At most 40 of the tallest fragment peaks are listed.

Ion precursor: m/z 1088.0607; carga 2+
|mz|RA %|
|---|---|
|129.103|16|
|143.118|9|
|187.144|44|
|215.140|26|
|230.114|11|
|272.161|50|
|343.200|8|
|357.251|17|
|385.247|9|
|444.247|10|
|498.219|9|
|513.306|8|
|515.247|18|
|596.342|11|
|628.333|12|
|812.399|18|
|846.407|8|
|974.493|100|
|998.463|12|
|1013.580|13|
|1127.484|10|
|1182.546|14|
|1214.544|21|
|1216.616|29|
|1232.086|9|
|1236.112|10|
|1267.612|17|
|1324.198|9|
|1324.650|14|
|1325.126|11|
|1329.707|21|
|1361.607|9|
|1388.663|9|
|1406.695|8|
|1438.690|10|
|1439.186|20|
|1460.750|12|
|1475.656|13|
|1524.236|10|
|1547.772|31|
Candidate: ITDANISMLELPTNSADLTR [low]; or ITDANISMLEIPTNSADLTR [low]
Marked peaks, assuming the first:
  974.493 y9
  1216.616 y11
  1329.707 y12
  1460.750 y13
  1547.772 y14
  215.140 b2
  515.247 b5
  628.333 b6
  846.407 b8
  498.219 b5-NH3
  187.144 a2
Probable co-eluting peptide: TLGITQLAVAINKM(ox)DTVNFSEADYNEMKK/3 at m/z 1087.55, with b3 272.161, b4 385.247, y6 812.399, y8 998.463, y10 1214.544, y11 1361.607, y12 1475.656

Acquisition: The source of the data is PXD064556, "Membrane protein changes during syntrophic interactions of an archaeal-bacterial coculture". Species listed for the study: Nitratidesulfovibrio vulgaris str. Hildenborough and Methanococcus maripaludis S2. Sample conditions: treatment: monoculture; material: whole cells; medium: CCMA medium, anaerobic, 37 °C; time: stationary phase. Peptides were generated by digestion with trypsin. Instrument: Orbitrap Exploris 480; fragmentation: HCD.